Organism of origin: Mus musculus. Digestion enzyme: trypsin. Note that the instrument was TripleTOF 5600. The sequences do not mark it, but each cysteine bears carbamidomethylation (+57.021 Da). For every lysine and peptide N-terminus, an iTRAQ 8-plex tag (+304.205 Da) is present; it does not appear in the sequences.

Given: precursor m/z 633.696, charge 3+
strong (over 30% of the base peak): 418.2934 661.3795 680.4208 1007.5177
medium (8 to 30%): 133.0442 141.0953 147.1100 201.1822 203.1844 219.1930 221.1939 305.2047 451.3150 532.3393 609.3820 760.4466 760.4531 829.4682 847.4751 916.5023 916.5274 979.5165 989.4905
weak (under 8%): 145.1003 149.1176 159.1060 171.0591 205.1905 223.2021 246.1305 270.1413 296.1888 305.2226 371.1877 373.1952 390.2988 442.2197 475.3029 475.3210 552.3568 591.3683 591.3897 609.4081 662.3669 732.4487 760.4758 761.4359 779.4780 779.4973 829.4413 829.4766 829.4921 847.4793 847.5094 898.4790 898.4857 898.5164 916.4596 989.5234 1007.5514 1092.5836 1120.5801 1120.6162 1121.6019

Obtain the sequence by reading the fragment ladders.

Charge 3+ and m/z 633.696 put the neutral mass of the precursor at 1898.066 Da.

y series (read from the C-terminus; start 19.018, water plus a proton):
y1 451.3150: +432.2972 = K(+304.21)
y2 552.3568: +101.0418 = T
y3 609.3820: +57.0252 = G
y4 680.4208: +71.0388 = A
y5 779.4973: +99.0765 = V
Final y -> MH+: 1119.58 = a gap, not read here

b series (read from the N-terminus; start 1.007, a proton):
b1 418.2934: +417.2861 = L/I with the terminal +304.21
b2 475.3210: +57.0276 = G
b3 532.3393: +57.0183 = G
b4 661.3795: +129.0402 = E
b5 760.4531: +99.0736 = V
b6 847.4793: +87.0262 = S
b7 1007.5177: +160.0384 = C(+57.02)

Between the cleavages of b 1007.5177 and y 779.4973, by the precursor mass: 113.07 = L/I

Match: LGGEVSCLVAGTK, calculated mass 1898.076 Da. The steps do not tell L from I, so the letters chosen there are not shown by the ladders.

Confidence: very strong, 99%
Matched peaks:
* 133.04 = imm C(cam)
* 296.19 = y3-18^2
* 390.30 = a1
* 418.29 = b1
* 451.32 = y1
* 475.32 = b2
* 532.34 = b3
* 552.36 = y2
* 591.37 = y3-18
* 609.38 = y3
* 661.38 = b4
* 680.42 = y4
* 732.45 = a5
* 760.45 = b5
* 779.50 = y5
* 829.47 = b6-18
* 847.48 = b6
* 979.52 = a7
* 989.49 = b7-18
* 1007.52 = b7
* 1120.58 = b8